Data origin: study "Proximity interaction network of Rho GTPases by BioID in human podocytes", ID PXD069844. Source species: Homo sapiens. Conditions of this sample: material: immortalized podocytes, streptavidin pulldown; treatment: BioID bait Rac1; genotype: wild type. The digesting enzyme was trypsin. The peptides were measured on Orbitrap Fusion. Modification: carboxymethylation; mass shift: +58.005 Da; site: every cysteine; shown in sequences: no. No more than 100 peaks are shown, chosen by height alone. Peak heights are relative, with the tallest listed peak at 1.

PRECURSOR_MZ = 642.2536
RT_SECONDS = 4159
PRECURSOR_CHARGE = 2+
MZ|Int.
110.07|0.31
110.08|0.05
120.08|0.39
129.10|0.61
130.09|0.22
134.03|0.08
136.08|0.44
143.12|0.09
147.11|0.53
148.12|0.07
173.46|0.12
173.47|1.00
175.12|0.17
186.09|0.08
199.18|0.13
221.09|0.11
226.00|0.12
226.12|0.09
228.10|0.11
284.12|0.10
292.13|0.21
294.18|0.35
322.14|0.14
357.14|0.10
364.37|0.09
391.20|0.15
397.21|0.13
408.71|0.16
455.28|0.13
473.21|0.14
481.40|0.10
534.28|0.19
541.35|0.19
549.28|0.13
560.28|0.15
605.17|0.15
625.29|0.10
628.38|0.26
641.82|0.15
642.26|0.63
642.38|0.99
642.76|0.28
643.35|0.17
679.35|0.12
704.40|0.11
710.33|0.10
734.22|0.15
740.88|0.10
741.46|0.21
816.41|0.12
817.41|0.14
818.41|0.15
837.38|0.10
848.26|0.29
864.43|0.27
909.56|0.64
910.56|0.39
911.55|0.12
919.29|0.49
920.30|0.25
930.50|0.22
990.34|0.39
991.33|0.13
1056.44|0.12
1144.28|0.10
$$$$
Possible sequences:
1. (+27.99)-YCDHENAAFK [85%]
PTMs: formylation on the N-terminus; Monoisotopic mass: 1282.4925 Da; Precursor error: +0.2 ppm; Bond coverage: 7 of 9; Order not shown by the fragments: Y1-D3
Identified fragments: imm(H) at 110.07, imm(F) at 120.08, y1-H2O at 129.10, y1-NH3 at 130.09, imm(Y) at 136.08, y1 at 147.11, y1 iso1 at 148.12, y2 at 294.18, y7 2+ at 408.71, b4 at 605.17, p 2+ at 642.26, p 2+ iso1 at 642.76, y6 at 679.35, b5 at 734.22, y7 at 816.41, b6 at 848.26, b7 at 919.29, b7 iso1 at 920.30, b8 at 990.34